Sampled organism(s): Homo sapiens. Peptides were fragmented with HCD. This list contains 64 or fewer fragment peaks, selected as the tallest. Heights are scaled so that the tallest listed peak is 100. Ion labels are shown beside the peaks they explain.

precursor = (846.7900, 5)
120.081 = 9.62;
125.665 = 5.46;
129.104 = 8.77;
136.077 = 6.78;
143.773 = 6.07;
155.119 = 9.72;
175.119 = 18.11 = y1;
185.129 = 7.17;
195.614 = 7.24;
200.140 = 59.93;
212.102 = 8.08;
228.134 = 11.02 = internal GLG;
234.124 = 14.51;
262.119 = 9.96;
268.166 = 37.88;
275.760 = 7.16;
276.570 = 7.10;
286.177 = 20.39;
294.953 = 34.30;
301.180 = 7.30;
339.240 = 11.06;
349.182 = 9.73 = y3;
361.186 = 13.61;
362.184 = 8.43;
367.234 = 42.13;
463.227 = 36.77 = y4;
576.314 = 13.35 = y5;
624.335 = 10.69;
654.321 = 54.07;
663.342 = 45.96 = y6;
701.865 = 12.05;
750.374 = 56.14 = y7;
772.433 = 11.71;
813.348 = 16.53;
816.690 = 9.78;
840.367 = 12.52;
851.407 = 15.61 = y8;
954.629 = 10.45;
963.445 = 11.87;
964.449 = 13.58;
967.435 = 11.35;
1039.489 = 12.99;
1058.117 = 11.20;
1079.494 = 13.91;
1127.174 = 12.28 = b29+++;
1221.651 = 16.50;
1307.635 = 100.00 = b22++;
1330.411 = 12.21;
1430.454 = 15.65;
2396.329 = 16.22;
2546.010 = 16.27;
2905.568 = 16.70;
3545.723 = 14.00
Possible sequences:
* IPIDTC[+57.0215]REKEDLVDLVLC[+57.0215]HHGLGSEDDM[+15.9949]DTSSLNSSR - 60%